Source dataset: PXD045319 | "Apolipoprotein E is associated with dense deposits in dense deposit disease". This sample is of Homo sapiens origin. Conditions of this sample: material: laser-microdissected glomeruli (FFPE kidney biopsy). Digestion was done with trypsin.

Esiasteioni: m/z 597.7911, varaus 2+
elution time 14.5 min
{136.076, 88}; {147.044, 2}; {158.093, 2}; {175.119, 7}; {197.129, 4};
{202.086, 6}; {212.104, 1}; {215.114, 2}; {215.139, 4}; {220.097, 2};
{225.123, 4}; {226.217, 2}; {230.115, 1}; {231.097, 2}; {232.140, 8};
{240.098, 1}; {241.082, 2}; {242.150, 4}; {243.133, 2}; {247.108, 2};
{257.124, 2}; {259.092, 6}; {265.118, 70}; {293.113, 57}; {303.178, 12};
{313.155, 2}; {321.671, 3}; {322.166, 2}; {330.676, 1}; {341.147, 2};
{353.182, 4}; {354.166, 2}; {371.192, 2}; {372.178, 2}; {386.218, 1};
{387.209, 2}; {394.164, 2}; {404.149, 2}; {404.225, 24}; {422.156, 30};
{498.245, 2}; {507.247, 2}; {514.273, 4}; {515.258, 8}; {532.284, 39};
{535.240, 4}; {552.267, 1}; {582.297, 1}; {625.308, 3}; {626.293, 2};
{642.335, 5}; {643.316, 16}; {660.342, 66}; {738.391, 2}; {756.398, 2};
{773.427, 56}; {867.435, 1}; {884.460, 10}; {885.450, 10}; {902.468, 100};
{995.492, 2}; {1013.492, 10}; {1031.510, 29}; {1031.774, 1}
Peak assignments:
175.119  y1 +R
232.140  y2 +G
303.178  y3 +A
404.225  y4 +T
532.284  y5 +Q
660.342  y6 +Q
330.676  y6^2+
773.427  y7 +L
902.468  y8 +E
1031.510  y9 +E
293.113  b2 +YE
422.156  b3 +E
535.240  b4 +L
158.093  y1-NH3
215.114  y2-NH3
386.218  y4-H2O
514.273  y5-H2O
515.258  y5-NH3
642.335  y6-H2O
643.316  y6-NH3
321.671  y6-H2O^2+
322.166  y6-NH3^2+
756.398  y7-NH3
884.460  y8-H2O
885.450  y8-NH3
1013.492  y9-H2O
404.149  b3-H2O
265.118  a2
394.164  a3
507.247  a4
212.104  internal QT-H2O
215.139  internal EL-CO
225.123  internal EL-H2O
230.115  internal QT
231.097  internal EE-CO
241.082  internal EE-H2O
242.150  internal LQ
243.133  internal EL
257.124  internal QQ
259.092  internal EE
353.182  internal ELQ-H2O
354.166  internal EEL-H2O
371.192  internal ELQ
372.178  internal EEL
136.076  imm. Y
Best candidate: YEELQQTAGR (confidence 99%)
Modifications: none; Calculated monoisotopic mass: 1193.5677 Da; Precursor mass error: -0.0 ppm; Explained intensity: 95%; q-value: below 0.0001; Protein match: Keratin, type II cytoskeletal 5 (KRT5, P13647); Residues: 365-374; Species: Homo sapiens; Residues whose order the peaks leave open: none